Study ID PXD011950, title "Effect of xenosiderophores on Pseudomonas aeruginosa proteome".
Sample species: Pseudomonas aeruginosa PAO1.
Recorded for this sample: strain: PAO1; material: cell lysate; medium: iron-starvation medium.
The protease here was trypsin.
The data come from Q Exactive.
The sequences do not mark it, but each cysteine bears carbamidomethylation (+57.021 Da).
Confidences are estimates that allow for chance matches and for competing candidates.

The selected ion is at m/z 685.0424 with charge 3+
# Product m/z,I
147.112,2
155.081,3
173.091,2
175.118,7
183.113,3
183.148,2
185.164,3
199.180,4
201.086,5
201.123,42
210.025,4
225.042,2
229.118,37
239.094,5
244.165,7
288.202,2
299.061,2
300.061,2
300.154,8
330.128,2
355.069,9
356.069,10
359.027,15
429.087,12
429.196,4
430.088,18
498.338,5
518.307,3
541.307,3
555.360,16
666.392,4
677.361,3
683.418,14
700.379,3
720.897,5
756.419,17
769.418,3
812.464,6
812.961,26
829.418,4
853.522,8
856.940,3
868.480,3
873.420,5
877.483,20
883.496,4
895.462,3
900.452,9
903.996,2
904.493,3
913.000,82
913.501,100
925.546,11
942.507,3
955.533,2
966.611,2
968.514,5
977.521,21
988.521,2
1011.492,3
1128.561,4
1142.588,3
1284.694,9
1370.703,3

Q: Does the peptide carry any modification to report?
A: No.

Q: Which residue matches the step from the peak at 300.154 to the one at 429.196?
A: That is a gap of 129.042, so it matches glutamate (E) (residue mass 129.043).

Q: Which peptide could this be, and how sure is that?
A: VEAEIARPFDLEQGPLLR (very strong)

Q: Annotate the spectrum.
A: internal GP at 155.08; internal EA-CO at 173.09; y1+ at 175.12; internal EA at 201.09; a2+ at 201.12; b2+ at 229.12; y2+ at 288.20; b3+ at 300.15; internal EAE at 330.13; b4+ at 429.20; y4+ at 498.34; y5+ at 555.36; y6-NH3+ at 666.39; y6+ at 683.42; y12++ at 720.90; y13++ at 756.42; b7+ at 769.42; y7+ at 812.46; y14++ at 812.96; y15-H2O++ at 868.48; y15++ at 877.48; y16-H2O++ at 904.00; y16-NH3++ at 904.49; y16++ at 913.00; y16++ isotope at 913.50; y8+ at 925.55; y17-H2O++ at 968.51; y17++ at 977.52; b10+ at 1128.56; y11+ at 1284.69; b12+ at 1370.70